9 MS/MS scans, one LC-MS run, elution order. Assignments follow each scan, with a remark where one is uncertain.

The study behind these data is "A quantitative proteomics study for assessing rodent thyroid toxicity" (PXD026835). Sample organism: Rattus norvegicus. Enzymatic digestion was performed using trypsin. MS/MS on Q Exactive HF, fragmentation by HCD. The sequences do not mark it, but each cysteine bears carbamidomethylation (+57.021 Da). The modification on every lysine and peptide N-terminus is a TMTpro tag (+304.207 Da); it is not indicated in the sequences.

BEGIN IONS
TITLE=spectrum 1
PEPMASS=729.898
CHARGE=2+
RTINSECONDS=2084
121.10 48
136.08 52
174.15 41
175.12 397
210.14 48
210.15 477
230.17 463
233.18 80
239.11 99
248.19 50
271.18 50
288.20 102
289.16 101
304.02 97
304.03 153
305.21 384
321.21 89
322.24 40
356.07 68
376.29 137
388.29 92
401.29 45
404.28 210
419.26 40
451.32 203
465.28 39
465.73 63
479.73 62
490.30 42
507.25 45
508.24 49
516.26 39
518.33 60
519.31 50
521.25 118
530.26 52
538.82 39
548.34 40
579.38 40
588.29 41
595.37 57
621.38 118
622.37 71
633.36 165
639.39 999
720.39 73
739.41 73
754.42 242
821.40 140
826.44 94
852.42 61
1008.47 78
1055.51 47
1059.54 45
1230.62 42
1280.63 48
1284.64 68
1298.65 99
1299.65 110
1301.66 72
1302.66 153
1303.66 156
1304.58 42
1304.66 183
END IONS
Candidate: VNN[+0.9840]SCQK
Assignment confidence: 0.55
Close rivals: VN[+0.9840]NSCQK [0.40]
Observed mass: 1457.781 Da
Annotation (best match):
451.32,y1
579.38,y2
739.41,y3
826.44,y4
1055.51,y6
404.28,b1
518.33,b2
633.36,b3
720.39,b4
1008.47,b6
376.29,a1
305.21,whole tag

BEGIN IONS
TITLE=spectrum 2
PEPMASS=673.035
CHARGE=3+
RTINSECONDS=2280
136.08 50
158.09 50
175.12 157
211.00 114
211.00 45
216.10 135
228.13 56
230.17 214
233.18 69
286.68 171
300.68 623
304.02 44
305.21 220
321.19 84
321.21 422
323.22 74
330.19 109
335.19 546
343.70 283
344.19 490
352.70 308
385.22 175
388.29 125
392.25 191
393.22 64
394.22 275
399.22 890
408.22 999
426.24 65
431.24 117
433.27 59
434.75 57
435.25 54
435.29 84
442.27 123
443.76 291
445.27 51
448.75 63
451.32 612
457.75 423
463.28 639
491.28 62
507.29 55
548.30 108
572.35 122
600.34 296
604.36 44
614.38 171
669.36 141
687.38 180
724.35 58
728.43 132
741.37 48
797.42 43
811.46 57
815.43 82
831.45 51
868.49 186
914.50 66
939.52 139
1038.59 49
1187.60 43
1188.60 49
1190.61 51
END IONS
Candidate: SAHSQVVAGM[+15.9949]NYK via the M+1 peak
Assignment confidence: 0.99
Close rivals: none found
Calculated mass: 2015.0755 Da; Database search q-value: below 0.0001; Observed mass: 2016.083 Da (M+1 peak)
Annotation:
451.32,y1
614.38,y2
728.43,y3
392.25,b1
463.28,b2
600.34,b3
300.68,b3++
687.38,b4
344.19,b4++
815.43,b5
408.22,b5++
914.50,b6
457.75,b6++
507.29,b7++
811.46,y4-CH4SO
868.49,y5-CH4SO
939.52,y6-CH4SO
1038.59,y7-CH4SO
445.27,b2-H2O
669.36,b4-H2O
335.19,b4-H2O++
797.42,b5-H2O
399.22,b5-H2O++
448.75,b6-H2O++
435.29,a2
572.35,a3
216.10,SQ internal
228.13,QV internal
136.08,immonium Y
305.21,whole tag

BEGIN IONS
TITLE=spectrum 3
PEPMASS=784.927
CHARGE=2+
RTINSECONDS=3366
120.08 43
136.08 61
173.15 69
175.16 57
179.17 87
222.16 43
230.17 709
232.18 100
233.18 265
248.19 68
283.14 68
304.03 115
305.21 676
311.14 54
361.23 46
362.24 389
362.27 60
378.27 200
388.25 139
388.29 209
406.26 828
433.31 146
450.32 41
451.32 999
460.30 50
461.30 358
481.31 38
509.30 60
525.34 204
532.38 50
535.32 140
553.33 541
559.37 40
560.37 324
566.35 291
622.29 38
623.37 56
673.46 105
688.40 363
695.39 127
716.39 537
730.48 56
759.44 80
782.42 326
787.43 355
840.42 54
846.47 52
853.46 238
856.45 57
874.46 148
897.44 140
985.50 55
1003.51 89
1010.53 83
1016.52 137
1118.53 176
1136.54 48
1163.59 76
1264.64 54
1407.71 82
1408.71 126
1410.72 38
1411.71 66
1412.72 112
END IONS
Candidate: TFYASEDK
Assignment confidence: 0.99
Close rivals: none found
Calculated mass: 1567.8379 Da; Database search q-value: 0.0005; Observed mass: 1567.839 Da
Annotation:
451.32,y1
566.35,y2
695.39,y3
782.42,y4
853.46,y5
1016.52,y6
1163.59,y7
406.26,b1
553.33,b2
716.39,b3
787.43,b4
874.46,b5
1003.51,b6
1118.53,b7
433.31,y1-H2O
535.32,b2-H2O
856.45,b5-H2O
985.50,b6-H2O
378.27,a1
525.34,a2
688.40,a3
759.44,a4
846.47,a5
283.14,FY-CO internal
311.14,FY internal
120.08,immonium F
136.08,immonium Y
305.21,whole tag

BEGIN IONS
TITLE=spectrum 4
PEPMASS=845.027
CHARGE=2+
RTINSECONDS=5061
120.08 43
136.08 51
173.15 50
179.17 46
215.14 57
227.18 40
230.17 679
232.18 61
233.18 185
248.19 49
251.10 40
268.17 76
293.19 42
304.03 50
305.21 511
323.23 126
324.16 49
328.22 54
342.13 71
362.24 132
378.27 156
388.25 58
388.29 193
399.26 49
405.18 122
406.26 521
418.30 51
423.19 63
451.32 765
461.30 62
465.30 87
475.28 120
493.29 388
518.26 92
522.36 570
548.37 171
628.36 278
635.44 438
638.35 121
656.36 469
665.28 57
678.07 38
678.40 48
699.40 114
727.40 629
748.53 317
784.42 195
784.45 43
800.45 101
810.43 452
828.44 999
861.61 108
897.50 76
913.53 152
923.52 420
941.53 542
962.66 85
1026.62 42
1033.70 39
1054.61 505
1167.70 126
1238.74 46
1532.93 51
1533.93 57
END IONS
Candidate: TSYATIILAK
Assignment confidence: 0.99
Close rivals: none found
Calculated mass: 1688.0370 Da; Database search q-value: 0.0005; Observed mass: 1688.039 Da
Annotation:
451.32,y1
522.36,y2
635.44,y3
748.53,y4
861.61,y5
962.66,y6
1033.70,y7
406.26,b1
493.29,b2
656.36,b3
727.40,b4
828.44,b5
941.53,b6
1054.61,b7
1167.70,b8
1238.74,b9
475.28,b2-H2O
638.35,b3-H2O
810.43,b5-H2O
923.52,b6-H2O
378.27,a1
465.30,a2
628.36,a3
699.40,a4
800.45,a5
913.53,a6
1026.62,a7
215.14,TI internal
227.18,II internal
251.10,SY internal
328.22,TII internal
399.26,ATII internal
423.19,SYAT internal
136.08,immonium Y
305.21,whole tag

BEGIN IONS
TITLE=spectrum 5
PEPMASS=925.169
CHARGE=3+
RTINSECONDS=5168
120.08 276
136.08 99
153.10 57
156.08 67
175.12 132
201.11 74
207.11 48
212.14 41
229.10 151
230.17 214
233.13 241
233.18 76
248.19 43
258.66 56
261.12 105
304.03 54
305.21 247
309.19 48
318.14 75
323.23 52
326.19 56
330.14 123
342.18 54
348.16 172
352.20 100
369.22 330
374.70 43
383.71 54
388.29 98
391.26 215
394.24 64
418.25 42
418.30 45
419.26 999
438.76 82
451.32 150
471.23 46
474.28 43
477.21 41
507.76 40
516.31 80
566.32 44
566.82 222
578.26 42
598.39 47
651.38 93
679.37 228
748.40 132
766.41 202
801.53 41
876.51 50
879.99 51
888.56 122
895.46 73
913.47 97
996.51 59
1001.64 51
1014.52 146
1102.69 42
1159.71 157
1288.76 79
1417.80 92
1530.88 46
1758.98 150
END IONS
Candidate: NPYSFTPMLEEGTLSKPPR via the M+1 peak
Assignment confidence: 0.99
Close rivals: none found
Calculated mass: 2771.4813 Da; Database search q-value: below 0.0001; Observed mass: 2772.485 Da (M+1 peak)
Annotation:
175.12,y1
369.22,y3
801.53,y4
888.56,y5
1001.64,y6
1102.69,y7
1159.71,y8
1288.76,y9
1417.80,y10
1530.88,y11
1758.98,y13
879.99,y13++
419.26,b1
516.31,b2
679.37,b3
766.41,b4
913.47,b5
1014.52,b6
352.20,y3-NH3
748.40,b4-H2O
895.46,b5-H2O
996.51,b6-H2O
391.26,a1
651.38,a3
201.11,PM-CO internal
229.10,PM internal
233.13,PY-CO internal
261.12,PY internal
330.14,PYS-H2O internal
342.18,PML internal
348.16,PYS internal
471.23,PMLE internal
477.21,FTPM internal
120.08,immonium F
136.08,immonium Y
305.21,whole tag

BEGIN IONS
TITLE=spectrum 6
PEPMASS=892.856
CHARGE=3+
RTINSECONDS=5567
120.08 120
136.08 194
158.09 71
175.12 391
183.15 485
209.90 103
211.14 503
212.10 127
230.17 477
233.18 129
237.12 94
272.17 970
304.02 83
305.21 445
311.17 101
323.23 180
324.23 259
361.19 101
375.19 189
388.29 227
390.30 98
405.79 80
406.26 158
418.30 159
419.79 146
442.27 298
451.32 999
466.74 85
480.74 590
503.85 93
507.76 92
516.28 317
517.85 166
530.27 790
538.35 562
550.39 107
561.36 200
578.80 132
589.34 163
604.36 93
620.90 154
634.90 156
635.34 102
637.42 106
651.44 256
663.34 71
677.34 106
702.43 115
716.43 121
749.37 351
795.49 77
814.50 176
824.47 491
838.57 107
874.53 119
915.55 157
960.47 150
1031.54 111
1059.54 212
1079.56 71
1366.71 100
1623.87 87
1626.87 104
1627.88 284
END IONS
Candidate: TKPVSFYTDITYLSK via the M+1 peak
Assignment confidence: 0.99
Close rivals: none found
Calculated mass: 2674.5403 Da; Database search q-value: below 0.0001; Observed mass: 2675.546 Da (M+1 peak)
Annotation:
451.32,y1
538.35,y2
651.44,y3
814.50,y4
915.55,y5
406.26,b1
838.57,b2
419.79,b2++
517.85,b4++
561.36,b5++
634.90,b6++
716.43,b7++
824.47,b9++
1623.87,y11-H2O
120.08,immonium F
136.08,immonium Y
305.21,whole tag

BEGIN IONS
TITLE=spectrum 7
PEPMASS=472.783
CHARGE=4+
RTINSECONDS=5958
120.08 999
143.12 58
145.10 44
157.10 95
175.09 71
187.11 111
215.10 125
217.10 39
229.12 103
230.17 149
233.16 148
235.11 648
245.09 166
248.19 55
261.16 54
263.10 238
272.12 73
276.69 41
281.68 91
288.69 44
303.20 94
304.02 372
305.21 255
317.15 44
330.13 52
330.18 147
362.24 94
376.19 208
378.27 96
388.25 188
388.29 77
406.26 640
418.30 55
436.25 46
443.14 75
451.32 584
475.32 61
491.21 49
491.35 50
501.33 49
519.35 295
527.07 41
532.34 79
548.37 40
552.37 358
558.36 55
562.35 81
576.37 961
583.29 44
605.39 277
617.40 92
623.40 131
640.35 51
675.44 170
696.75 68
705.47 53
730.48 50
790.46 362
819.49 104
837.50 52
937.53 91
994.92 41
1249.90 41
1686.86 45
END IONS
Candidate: TLGVDFIDVATK via the M+1 peak
Assignment confidence: 0.99
Close rivals: none found
Calculated mass: 1886.1010 Da; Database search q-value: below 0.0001; Observed mass: 1887.103 Da (M+1 peak)
Annotation:
451.32,y1
552.37,y2
276.69,y2++
623.40,y3
837.50,y5
406.26,b1
519.35,b2
576.37,b3
675.44,b4
790.46,b5
937.53,b6
605.39,y3-H2O
303.20,y3-H2O++
819.49,y5-H2O
501.33,b2-H2O
558.36,b3-H2O
378.27,a1
491.35,a2
548.37,a3
157.10,GV internal
187.11,VD-CO internal
215.10,VD internal
229.12,ID internal
233.16,FI-CO internal
235.11,DF-CO internal
261.16,FI internal
263.10,DF internal
272.12,GVD internal
376.19,DFI internal
491.21,DFID internal
120.08,immonium F
305.21,whole tag

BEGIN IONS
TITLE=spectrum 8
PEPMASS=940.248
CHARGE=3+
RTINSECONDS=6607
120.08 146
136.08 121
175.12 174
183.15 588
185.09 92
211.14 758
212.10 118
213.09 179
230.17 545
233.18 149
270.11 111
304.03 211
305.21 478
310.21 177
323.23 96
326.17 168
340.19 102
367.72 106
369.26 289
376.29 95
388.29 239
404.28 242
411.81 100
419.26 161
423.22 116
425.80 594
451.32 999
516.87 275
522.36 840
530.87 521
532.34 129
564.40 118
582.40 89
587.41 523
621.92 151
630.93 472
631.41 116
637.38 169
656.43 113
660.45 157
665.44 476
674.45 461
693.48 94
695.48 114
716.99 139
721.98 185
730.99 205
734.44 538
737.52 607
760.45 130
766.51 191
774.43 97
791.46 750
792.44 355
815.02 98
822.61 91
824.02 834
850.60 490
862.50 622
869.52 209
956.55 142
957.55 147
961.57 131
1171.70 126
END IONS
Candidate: KIPILSSLADPLVAGPDAK via the M+1 peak
Assignment confidence: 0.99
Close rivals: none found
Calculated mass: 2816.7197 Da; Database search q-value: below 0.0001; Observed mass: 2817.722 Da (M+1 peak)
Annotation:
451.32,y1
522.36,y2
637.38,y3
734.44,y4
367.72,y4++
791.46,y5
862.50,y6
961.57,y7
1171.70,y9
737.52,b1
369.26,b1++
850.60,b2
425.80,b2++
530.87,b4++
587.41,b5++
630.93,b6++
674.45,b7++
730.99,b8++
766.51,b9++
824.02,b10++
774.43,y5-NH3
621.92,b6-H2O++
665.44,b7-H2O++
721.98,b8-H2O++
815.02,b10-H2O++
822.61,a2
183.15,IP-CO internal
185.09,DP-CO internal
211.14,IP internal
213.09,DP internal
270.11,GPD internal
310.21,PLV internal
326.17,DPL internal
305.21,whole tag

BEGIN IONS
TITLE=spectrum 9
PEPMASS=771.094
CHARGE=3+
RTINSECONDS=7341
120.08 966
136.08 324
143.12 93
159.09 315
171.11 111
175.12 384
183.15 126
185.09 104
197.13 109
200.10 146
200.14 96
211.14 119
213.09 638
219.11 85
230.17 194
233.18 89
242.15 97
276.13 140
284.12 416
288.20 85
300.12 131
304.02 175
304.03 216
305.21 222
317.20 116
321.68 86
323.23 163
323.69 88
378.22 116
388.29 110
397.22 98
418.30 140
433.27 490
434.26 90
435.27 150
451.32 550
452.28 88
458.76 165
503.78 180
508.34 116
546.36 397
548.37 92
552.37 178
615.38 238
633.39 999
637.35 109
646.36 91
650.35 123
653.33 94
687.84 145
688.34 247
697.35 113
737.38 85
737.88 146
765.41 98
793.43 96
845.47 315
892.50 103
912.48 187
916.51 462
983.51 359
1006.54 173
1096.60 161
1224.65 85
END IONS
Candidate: QLSPDAVAQLAFQMAFLR via the M+1 peak
Assignment confidence: 0.99
Close rivals: none found
Calculated mass: 2309.2527 Da; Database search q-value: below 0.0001; Observed mass: 2310.260 Da (M+1 peak)
Annotation:
175.12,y1
288.20,y2
435.27,y3
637.35,y5
765.41,y6
912.48,y7
983.51,y8
1096.60,y9
1224.65,y10
433.27,b1
546.36,b2
633.39,b3
845.47,b5
916.51,b6
615.38,b3-H2O
143.12,AV-CO internal
171.11,AV internal
185.09,SP internal
200.10,AQ internal
213.09,PD internal
219.11,AF internal
242.15,QL internal
276.13,FQ internal
284.12,PDA internal
300.12,SPD internal
120.08,immonium F
305.21,whole tag